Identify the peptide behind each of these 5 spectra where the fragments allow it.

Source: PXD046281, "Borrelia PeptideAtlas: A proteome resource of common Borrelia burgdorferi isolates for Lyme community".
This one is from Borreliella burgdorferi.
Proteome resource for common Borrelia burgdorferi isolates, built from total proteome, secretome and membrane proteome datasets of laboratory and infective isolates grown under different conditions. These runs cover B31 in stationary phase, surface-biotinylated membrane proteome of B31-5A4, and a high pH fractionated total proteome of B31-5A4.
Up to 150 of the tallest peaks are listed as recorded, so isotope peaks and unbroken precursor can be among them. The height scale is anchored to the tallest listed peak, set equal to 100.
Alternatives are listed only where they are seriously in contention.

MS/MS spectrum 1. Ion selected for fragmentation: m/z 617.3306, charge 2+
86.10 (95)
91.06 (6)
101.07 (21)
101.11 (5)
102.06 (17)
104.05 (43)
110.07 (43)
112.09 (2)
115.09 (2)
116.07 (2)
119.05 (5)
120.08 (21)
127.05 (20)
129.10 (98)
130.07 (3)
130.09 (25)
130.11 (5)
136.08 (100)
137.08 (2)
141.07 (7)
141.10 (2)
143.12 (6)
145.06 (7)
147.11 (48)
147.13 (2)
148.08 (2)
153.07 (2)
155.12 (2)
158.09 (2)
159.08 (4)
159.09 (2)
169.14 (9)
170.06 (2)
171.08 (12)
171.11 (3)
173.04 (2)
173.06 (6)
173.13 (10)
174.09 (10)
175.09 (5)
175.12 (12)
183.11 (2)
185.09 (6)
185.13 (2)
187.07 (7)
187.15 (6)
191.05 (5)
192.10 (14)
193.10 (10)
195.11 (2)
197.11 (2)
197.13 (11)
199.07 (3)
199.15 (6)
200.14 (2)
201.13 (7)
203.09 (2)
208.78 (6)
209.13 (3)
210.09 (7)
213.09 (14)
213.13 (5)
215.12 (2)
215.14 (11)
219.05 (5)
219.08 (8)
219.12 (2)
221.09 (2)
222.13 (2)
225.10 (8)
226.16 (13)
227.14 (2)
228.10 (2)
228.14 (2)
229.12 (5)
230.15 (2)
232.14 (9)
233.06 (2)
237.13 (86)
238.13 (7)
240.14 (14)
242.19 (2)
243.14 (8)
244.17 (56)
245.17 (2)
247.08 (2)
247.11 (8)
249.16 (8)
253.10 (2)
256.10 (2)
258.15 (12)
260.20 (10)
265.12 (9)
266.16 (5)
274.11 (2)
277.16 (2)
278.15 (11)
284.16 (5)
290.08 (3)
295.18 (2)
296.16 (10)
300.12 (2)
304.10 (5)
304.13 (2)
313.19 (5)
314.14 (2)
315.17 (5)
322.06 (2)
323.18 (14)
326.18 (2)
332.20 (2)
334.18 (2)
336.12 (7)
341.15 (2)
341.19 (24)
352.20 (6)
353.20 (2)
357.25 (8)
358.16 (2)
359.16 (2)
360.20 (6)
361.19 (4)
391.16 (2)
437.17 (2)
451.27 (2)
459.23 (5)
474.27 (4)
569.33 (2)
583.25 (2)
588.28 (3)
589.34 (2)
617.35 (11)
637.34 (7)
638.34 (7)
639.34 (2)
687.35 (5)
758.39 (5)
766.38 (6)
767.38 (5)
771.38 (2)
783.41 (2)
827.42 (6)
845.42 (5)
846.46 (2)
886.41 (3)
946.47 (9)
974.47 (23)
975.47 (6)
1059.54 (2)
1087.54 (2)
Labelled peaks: -
Candidates: unknown

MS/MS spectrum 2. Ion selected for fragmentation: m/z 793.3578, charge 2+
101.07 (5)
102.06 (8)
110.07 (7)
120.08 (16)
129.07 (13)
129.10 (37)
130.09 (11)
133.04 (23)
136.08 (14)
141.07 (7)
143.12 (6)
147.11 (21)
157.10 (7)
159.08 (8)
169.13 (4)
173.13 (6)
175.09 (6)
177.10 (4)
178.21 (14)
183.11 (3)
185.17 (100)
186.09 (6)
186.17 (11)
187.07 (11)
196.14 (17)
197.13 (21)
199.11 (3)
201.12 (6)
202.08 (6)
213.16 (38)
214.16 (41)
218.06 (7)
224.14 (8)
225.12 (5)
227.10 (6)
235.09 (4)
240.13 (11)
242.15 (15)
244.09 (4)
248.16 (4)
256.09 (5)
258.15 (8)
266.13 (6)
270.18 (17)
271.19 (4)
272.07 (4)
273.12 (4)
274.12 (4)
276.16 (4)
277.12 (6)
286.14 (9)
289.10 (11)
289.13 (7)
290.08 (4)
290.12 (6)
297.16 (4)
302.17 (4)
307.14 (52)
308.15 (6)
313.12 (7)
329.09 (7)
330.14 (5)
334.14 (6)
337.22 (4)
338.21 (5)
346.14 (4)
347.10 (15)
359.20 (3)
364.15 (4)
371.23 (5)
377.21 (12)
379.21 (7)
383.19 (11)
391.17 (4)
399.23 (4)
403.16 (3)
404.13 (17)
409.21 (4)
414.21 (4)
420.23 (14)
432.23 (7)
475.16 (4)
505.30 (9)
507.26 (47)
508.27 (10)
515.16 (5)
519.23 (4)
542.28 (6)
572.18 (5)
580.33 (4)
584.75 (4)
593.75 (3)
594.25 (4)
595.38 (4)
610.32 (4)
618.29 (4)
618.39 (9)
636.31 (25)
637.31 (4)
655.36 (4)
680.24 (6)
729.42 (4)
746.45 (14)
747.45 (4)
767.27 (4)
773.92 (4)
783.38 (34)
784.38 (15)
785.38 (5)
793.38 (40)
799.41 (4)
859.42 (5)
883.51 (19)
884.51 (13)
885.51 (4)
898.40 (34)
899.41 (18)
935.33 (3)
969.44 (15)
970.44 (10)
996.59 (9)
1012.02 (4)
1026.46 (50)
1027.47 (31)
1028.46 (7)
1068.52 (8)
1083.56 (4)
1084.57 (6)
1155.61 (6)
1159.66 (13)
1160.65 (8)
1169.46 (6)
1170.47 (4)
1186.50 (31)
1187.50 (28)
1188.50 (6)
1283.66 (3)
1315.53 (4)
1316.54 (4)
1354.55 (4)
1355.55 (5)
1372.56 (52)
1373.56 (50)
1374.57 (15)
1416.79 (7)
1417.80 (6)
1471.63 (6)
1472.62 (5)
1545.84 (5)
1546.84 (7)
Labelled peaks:
y1: 147.11
y2: 307.14
y3: 420.23
y4: 507.26
y5: 636.31
y6: 783.38
y7: 898.40
y8: 969.44
y9: 1026.46
y10: 1186.50
y10^2+: 593.75
y11: 1315.53
y12: 1372.56
y13: 1471.63
b2: 213.16
b3: 270.18
b4: 399.23
y1-H2O: 129.10
y1-NH3: 130.09
y2-H2O: 289.13
y2-NH3: 290.12
y5-H2O: 618.29
y10-NH3: 1169.46
y10-H2O^2+: 584.75
y12-H2O: 1354.55
a2: 185.17
a4: 371.23
internal GA-CO: 101.07
internal GA: 129.07
internal VG: 157.10
internal GE-CO: 159.08
internal SL-CO: 173.13
internal SL-H2O: 183.11
internal GE: 187.07
internal SL: 201.12
internal C(cam)G: 218.06
internal GAD: 244.09
internal EC(cam)-H2O: 272.07
internal LC(cam): 274.12
internal FE: 277.12
internal VGE: 286.14
internal C(cam)GA: 289.10
internal EC(cam): 290.08
internal GEC(cam)-H2O: 329.09
internal ADF: 334.14
internal FES-H2O: 346.14
internal GEC(cam): 347.10
internal FES: 364.15
internal GADF: 391.17
internal GEC(cam)G: 404.13
imm E: 102.06
imm F: 120.08
imm C(cam): 133.04
a2 M+1: 186.17
b3 M+1: 271.19
y2 M+1: 308.15
y4 M+1: 508.27
y10^2+ M+1: 594.25
y5 M+1: 637.31
y6 M+1: 784.38
y6 M+2: 785.38
y7 M+1: 899.41
y8 M+1: 970.44
y9 M+1: 1027.47
y9 M+2: 1028.46
y10-NH3 M+1: 1170.47
y10 M+1: 1187.50
y10 M+2: 1188.50
y11 M+1: 1316.54
y12-H2O M+1: 1355.55
y12 M+1: 1373.56
y12 M+2: 1374.57
y13 M+1: 1472.62
Candidates:
1. IVGEC(cam)GADFESLC(cam)K with an M+1 precursor (secure, 99%)
Modifications: carbamidomethylation on C5 and carbamidomethylation on C13
Calculated monoisotopic mass: 1583.6960 Da

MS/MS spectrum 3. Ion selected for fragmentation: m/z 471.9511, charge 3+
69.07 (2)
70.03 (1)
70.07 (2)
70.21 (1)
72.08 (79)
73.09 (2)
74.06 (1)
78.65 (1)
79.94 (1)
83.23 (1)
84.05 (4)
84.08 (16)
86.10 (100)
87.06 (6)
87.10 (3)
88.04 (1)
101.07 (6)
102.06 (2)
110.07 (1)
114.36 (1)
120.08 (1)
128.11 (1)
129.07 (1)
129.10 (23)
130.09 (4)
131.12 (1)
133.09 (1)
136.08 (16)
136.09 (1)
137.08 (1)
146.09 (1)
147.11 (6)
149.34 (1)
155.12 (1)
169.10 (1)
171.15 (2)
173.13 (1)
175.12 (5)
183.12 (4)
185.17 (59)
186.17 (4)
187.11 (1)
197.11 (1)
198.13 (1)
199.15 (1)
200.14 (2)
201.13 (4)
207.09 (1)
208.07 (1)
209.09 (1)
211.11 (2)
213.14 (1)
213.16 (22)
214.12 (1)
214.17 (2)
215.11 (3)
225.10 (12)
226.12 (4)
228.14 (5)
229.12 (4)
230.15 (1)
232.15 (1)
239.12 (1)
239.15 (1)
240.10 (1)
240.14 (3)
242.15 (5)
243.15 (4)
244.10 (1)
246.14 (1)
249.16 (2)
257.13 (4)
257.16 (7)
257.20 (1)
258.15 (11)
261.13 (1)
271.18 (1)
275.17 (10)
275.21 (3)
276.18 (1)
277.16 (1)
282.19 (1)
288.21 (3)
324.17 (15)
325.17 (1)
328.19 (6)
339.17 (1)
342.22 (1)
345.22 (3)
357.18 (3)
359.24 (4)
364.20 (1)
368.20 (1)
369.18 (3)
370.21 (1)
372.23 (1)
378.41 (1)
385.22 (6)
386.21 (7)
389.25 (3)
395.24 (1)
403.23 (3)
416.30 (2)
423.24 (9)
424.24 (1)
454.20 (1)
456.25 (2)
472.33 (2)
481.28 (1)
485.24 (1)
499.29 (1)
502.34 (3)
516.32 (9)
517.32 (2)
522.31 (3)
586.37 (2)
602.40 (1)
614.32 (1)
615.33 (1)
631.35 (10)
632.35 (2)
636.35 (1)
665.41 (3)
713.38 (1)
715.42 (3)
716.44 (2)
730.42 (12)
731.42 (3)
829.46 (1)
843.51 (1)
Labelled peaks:
y1: 175.12
y2: 288.21
y3: 403.23
y4: 516.32
y5: 631.35
y6: 730.42
b2: 213.16
y2-NH3: 271.18
y3-H2O: 385.22
y3-NH3: 386.21
y4-NH3: 499.29
y5-NH3: 614.32
y6-NH3: 713.38
a2: 185.17
internal DV-CO: 187.11
internal N(deam)L-CO: 201.13
internal DV: 215.11
internal N(deam)L: 229.12
internal VN(deam)L: 328.19
imm V: 72.08
imm K-NH3: 84.08
imm L/I: 86.10
imm D: 88.04
imm V M+1: 73.09
imm L/I M+1: 87.10
a2 M+1: 186.17
b2 M+1: 214.17
y4 M+1: 517.32
y5-NH3 M+1: 615.33
y5 M+1: 632.35
y6 M+1: 731.42
Candidates:
1. VLKVKDVN(deam)LDLR with an M+1 precursor (secure, 99%)
Modifications: deamidation on N8
Calculated monoisotopic mass: 1411.8399 Da

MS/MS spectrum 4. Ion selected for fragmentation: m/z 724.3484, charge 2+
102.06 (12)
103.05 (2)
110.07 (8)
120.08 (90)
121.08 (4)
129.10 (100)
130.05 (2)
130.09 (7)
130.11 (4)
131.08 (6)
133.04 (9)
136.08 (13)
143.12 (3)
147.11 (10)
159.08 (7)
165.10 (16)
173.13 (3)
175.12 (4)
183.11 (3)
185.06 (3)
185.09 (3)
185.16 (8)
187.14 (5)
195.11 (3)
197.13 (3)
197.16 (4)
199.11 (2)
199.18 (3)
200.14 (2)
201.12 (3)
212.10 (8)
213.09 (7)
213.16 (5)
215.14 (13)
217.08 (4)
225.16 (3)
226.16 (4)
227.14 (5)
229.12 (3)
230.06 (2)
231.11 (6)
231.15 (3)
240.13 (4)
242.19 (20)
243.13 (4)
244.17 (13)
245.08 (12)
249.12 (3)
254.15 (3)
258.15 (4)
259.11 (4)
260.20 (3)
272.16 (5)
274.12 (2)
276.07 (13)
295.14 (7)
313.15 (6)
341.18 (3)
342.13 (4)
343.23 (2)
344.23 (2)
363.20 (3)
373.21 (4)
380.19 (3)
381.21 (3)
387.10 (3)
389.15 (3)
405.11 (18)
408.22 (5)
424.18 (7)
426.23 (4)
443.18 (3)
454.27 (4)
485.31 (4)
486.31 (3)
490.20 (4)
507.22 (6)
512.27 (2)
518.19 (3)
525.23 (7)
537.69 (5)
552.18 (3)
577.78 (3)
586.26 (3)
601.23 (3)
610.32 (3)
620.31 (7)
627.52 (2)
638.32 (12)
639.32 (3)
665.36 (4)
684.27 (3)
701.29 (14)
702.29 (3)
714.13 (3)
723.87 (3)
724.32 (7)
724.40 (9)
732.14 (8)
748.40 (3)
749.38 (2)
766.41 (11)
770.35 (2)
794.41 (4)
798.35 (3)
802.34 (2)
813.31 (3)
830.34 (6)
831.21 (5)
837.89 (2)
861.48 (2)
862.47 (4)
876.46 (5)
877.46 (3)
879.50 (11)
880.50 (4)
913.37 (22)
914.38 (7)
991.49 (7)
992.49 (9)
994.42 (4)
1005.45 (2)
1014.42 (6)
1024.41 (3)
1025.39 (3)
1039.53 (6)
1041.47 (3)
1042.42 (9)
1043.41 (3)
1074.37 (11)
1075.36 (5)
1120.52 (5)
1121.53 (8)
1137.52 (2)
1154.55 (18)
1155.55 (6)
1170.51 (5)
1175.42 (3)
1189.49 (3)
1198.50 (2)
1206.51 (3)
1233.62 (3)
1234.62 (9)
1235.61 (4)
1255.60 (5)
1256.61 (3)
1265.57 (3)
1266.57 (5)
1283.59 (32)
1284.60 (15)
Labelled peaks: -
Candidates: none found

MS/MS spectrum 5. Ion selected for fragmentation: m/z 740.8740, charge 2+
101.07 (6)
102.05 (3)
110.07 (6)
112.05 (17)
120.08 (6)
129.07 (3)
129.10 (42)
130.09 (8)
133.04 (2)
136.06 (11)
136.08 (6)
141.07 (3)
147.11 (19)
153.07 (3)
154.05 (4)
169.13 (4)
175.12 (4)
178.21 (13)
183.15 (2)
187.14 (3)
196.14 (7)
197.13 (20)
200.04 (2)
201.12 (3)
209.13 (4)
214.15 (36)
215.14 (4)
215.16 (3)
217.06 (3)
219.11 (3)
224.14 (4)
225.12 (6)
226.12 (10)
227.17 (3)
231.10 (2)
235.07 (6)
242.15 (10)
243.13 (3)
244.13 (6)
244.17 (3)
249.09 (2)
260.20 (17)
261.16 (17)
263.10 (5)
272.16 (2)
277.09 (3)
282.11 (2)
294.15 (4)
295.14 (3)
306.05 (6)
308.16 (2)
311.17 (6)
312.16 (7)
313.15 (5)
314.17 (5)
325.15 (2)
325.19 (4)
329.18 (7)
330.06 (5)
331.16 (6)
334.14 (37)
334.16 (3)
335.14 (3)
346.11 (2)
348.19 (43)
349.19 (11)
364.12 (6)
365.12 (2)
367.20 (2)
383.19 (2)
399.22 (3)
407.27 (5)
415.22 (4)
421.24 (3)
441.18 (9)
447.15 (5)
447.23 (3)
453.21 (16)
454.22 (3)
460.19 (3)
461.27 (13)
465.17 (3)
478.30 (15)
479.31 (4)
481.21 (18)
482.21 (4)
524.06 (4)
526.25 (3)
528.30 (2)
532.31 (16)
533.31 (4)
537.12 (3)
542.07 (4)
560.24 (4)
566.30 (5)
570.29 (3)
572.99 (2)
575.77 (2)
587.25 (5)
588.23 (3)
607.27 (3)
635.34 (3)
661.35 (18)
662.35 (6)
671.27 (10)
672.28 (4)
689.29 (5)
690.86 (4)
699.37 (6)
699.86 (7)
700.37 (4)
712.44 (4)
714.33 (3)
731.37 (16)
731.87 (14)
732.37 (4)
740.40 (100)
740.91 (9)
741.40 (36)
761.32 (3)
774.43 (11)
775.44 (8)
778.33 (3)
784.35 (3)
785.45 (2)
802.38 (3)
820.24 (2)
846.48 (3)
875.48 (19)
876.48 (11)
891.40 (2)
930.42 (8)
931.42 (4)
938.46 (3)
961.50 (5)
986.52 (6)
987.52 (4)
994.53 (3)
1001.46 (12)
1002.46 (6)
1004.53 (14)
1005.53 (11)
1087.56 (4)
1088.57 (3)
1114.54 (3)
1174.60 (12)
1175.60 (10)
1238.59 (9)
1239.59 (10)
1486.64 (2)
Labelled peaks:
y1: 147.11
y2: 261.16
y3: 348.19
y4: 461.27
y5: 532.31
y6: 661.35
y7: 774.43
y8: 875.48
y9: 1004.53
y11: 1238.59
b2: 242.15
b3: 329.18
y1-H2O: 129.10
y1-NH3: 130.09
y2-NH3: 244.13
y3-NH3: 331.16
y9-H2O: 986.52
y10-CH4SO: 1087.56
y11-CH4SO: 1174.60
b2-H2O: 224.14
b2-NH3: 225.12
b3-H2O: 311.17
b3-NH3: 312.16
b5-H2O: 587.25
b5-NH3: 588.23
b6-NH3: 689.29
b8-H2O: 930.42
b9-H2O: 1001.46
b10-H2O: 1114.54
a1: 101.07
a2: 214.15
precursor-H2O^2+: 731.37
internal TI-CO: 187.14
internal TI-H2O: 197.13
internal LS: 201.12
internal TI: 215.14
internal SM(ox)-H2O: 217.06
internal ET: 231.10
internal SM(ox): 235.07
internal IE: 243.13
internal M(ox)E-CO: 249.09
internal AIS: 272.16
internal M(ox)E: 277.09
internal IEA: 314.17
internal SM(ox)E-H2O: 346.11
internal SM(ox)E: 364.12
internal TIEA: 415.22
internal SM(ox)ET: 465.17
imm E: 102.05
a2 M+1: 215.16
y3 M+1: 349.19
internal SM(ox)E M+1: 365.12
y5 M+1: 533.31
y6 M+1: 662.35
precursor-H2O^2+ M+1: 731.87
precursor-H2O^2+ M+2: 732.37
y7 M+1: 775.44
y8 M+1: 876.48
b8-H2O M+1: 931.42
y9-H2O M+1: 987.52
b9-H2O M+1: 1002.46
y9 M+1: 1005.53
y10-CH4SO M+1: 1088.57
y11-CH4SO M+1: 1175.60
y11 M+1: 1239.59
Candidates:
1. QLSM(ox)ETIEAISNK with an M+1 precursor (secure, 99%)
Modifications: oxidation on M4
Calculated monoisotopic mass: 1478.7287 Da